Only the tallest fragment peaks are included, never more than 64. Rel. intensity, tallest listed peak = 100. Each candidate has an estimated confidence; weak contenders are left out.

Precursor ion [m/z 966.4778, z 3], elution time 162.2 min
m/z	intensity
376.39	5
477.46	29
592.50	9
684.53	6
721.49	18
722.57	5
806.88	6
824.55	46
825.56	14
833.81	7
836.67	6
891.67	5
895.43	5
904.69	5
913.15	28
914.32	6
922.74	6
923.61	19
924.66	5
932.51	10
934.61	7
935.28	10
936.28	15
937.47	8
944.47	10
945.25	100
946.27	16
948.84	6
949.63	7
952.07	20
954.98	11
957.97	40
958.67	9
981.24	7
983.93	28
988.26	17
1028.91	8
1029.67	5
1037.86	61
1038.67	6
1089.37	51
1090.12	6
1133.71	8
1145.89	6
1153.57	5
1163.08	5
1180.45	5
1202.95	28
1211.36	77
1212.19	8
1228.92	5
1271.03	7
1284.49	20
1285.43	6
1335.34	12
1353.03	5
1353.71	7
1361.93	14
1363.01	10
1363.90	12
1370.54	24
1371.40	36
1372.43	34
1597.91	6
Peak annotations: none made
Call: not identified
Precursor neutral mass: 2896.412 Da

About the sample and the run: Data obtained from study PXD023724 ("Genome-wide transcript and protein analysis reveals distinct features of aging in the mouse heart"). The biological material was derived from Mus musculus. Experimental condition: strain: Diversity Outbred; material: heart; mixed in run: 10 mice of ages 6, 12 and 18 months, both sexes. Proteins were cut into peptides with trypsin. Acquired on Orbitrap Fusion with CID. Fragment tolerance: 0.5 m/z.